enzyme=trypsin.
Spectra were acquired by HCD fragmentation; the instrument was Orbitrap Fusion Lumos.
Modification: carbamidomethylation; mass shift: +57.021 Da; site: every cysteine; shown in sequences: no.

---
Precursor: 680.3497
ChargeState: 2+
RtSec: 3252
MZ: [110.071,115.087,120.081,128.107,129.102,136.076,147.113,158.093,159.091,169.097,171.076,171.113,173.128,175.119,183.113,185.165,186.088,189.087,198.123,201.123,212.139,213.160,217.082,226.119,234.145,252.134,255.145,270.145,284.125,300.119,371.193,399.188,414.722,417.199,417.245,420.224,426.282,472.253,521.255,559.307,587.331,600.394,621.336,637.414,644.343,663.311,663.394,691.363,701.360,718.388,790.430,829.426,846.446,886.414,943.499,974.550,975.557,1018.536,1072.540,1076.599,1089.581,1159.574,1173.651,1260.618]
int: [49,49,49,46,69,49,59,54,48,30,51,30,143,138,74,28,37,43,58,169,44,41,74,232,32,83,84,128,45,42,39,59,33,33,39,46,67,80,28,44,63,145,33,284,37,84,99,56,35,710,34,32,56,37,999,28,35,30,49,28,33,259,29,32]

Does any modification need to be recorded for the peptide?
No, there is none to report.

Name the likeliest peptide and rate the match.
{"VTSEPQPGFLER": "99%"}

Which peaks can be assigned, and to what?
120.08 is F immonium; 158.09 is y1-NH3; 171.08 is internal TS-H2O; 173.13 is a2; 175.12 is y1; 183.11 is b2-H2O; 189.09 is internal TS; 198.12 is internal PQ-CO; 201.12 is b2; 217.08 is internal SE; 226.12 is internal PQ; 270.15 is b3-H2O; 399.19 is b4-H2O; 414.72 is y7-H2O^2+; 417.20 is b4; 417.25 is y3; 472.25 is y8^2+; 621.34 is y5; 701.36 is y6-NH3; 718.39 is y6; 829.43 is y7-NH3; 846.45 is y7; 943.50 is y8; 1072.54 is y9; 1159.57 is y10; 1260.62 is y11
Further peaks fit a co-eluting peptide: SSPADLVTVTDQK, charge 2, m/z 680.85; its peaks: 147.11 is y1; 691.36 is y6; 790.43 is y7; 1018.54 is y9; 1089.58 is y10